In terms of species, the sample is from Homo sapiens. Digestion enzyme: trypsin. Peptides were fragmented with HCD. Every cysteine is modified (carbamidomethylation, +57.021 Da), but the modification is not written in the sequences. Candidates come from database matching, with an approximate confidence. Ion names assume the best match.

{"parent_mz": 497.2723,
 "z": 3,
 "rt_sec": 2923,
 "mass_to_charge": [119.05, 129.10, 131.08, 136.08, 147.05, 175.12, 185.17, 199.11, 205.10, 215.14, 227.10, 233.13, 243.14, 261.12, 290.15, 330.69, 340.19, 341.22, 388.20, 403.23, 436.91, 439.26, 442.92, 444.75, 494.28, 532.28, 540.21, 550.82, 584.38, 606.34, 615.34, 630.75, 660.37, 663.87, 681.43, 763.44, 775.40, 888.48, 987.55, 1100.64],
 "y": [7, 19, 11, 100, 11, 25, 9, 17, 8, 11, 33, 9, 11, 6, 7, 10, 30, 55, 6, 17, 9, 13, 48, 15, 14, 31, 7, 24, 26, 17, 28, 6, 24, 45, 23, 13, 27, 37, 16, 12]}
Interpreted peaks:
175.12: y1
290.15: y2
403.23: y3
532.28: y4
660.37: y5
330.69: y5^2+
775.40: y6
388.20: y6^2+
888.48: y7
444.75: y7^2+
987.55: y8
494.28: y8^2+
1100.64: y9
550.82: y9^2+
615.34: y10^2+
663.87: y11^2+
442.92: y11^3+
261.12: b2
606.34: y10-18^2+
233.13: a2
199.11: int PE-28
215.14: int EL-28
227.10: int PE
243.14: int EL
340.19: int PEL
439.26: int PELV
136.08: imm. Y
Plausible peptides: {"YPELVLDKELDR": 0.99}
Modified residues: none; Backbone bonds with an ion: 11 of 11; Source protein: Protocadherin beta-16 (PCDHB16, Q9NRJ7); Organism: Homo sapiens; Stretches of unproven order: none